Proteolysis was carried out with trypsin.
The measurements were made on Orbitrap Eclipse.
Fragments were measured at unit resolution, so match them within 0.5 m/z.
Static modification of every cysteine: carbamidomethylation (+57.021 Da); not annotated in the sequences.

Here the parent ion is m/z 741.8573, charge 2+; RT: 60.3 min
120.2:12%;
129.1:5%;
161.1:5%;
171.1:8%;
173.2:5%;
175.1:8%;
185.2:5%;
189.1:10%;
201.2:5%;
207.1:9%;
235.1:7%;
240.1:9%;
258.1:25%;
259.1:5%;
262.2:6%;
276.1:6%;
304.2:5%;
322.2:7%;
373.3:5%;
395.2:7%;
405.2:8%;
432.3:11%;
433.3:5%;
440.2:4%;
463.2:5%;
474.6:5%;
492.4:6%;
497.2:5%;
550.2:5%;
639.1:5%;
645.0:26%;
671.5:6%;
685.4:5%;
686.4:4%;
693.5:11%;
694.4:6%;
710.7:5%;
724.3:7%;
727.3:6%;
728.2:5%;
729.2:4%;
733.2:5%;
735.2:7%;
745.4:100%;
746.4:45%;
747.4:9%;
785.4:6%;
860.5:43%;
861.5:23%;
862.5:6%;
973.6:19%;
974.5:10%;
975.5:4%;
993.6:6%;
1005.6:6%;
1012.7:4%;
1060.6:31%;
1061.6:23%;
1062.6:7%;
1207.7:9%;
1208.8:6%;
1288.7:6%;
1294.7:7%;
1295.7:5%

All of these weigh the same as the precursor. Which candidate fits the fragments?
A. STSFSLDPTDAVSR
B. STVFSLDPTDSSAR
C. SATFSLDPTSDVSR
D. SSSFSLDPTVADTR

A, sequence STSFSLDPTDAVSR.

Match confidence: 0.99
Assigned peaks:
m/z 120.2: F immonium
m/z 161.1: a2
m/z 171.1: b2-H2O
m/z 175.1: y1
m/z 189.1: b2
m/z 258.1: b3-H2O
m/z 262.2: y2
m/z 276.1: b3
m/z 373.3: y7^2+
m/z 395.2: a4
m/z 405.2: b4-H2O
m/z 432.3: y4
m/z 492.4: b5-H2O
m/z 745.4: y7
m/z 746.4: y7 isotope
m/z 860.5: y8
m/z 861.5: y8 isotope
m/z 973.6: y9
m/z 974.5: y9 isotope
m/z 1060.6: y10
m/z 1061.6: y10 isotope
m/z 1207.7: y11
m/z 1208.8: y11 isotope
m/z 1294.7: y12
m/z 1295.7: y12 isotope